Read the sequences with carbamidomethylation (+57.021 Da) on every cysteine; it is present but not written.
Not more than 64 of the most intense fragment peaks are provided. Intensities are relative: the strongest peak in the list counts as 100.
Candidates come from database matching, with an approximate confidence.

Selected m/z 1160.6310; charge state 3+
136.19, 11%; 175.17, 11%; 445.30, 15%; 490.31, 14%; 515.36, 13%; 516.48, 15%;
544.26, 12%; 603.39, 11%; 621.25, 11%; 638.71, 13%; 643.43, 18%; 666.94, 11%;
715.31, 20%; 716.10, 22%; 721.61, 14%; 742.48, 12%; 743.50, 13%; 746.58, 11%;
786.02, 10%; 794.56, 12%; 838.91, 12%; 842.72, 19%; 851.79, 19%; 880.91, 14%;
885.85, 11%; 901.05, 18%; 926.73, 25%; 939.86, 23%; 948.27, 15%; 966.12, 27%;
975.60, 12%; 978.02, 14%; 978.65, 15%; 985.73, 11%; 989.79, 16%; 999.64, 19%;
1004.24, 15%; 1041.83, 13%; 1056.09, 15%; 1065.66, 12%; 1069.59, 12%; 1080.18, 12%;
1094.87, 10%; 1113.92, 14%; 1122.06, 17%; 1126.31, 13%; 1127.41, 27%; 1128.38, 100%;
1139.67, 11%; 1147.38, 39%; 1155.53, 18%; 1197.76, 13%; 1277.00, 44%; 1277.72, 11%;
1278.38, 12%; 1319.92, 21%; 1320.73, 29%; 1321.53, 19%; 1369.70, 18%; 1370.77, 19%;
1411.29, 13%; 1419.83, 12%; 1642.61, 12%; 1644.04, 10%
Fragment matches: -
Top hit: unidentified
Measured neutral mass: 3478.871 Da

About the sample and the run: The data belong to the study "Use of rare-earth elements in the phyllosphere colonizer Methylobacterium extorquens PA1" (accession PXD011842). The biological material was derived from Methylorubrum extorquens PA1. Sample conditions: strain: PA1; material: bacterial cells. Proteolytic enzyme: trypsin. Acquisition: HCD on Orbitrap Fusion. Fragment m/z values are accurate only to about 0.5.